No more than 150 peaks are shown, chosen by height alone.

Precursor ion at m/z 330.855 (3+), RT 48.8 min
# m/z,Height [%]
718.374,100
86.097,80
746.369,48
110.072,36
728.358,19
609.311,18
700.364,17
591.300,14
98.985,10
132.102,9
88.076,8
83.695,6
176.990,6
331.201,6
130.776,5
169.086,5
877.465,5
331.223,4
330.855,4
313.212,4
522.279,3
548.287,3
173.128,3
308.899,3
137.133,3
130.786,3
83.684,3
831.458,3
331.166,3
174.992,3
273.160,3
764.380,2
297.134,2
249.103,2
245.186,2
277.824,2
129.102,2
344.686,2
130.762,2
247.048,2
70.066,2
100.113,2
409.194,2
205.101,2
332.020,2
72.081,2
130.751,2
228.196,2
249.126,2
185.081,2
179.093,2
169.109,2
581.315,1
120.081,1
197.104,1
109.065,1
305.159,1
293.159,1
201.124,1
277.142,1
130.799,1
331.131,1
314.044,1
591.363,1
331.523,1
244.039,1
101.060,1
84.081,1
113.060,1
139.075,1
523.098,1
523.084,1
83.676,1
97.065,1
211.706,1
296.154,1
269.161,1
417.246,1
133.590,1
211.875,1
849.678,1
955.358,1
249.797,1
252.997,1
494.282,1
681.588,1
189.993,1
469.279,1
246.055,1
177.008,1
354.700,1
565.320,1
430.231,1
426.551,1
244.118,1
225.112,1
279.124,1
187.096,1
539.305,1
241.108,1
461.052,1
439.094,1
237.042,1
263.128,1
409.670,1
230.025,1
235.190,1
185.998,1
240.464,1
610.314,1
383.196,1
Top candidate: HRDLSHIL, near certain, 99%
Monoisotopic mass: 989.5407 Da
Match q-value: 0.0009
Protein match: E3 ubiquitin-protein ligase RNF213 (RNF213, Q63HN8)
Order taken from the database: H1-D3
Ions assigned:
| m/z | ion |
|---|---|
| 132.102 | y1 |
| 245.186 | y2 |
| 469.279 | y4 |
| 409.194 | b3 |
| 205.101 | b3++ |
| 522.279 | b4 |
| 609.311 | b5 |
| 305.159 | b5++ |
| 746.369 | b6 |
| 430.231 | b7++ |
| 277.142 | b2-NH3 |
| 139.075 | b2-NH3++ |
| 591.300 | b5-H2O |
| 296.154 | b5-H2O++ |
| 728.358 | b6-H2O |
| 494.282 | a4 |
| 581.315 | a5 |
| 718.374 | a6 |
| 330.855 | parent+++ |
| 173.128 | internal LS-CO |
| 201.124 | internal LS |
| 86.097 | immonium L/I |
| 110.072 | immonium H |
| 610.314 | b5 iso1 |

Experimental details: Sample origin: Homo sapiens. Experimental condition: material: lung tumor tissue; clinical group: non-small cell lung carcinoma; extract: MHC class I immunoprecipitation (W6/32), eluted peptides. The analysis was done without digesting the sample with a protease. Spectra from orbitrap.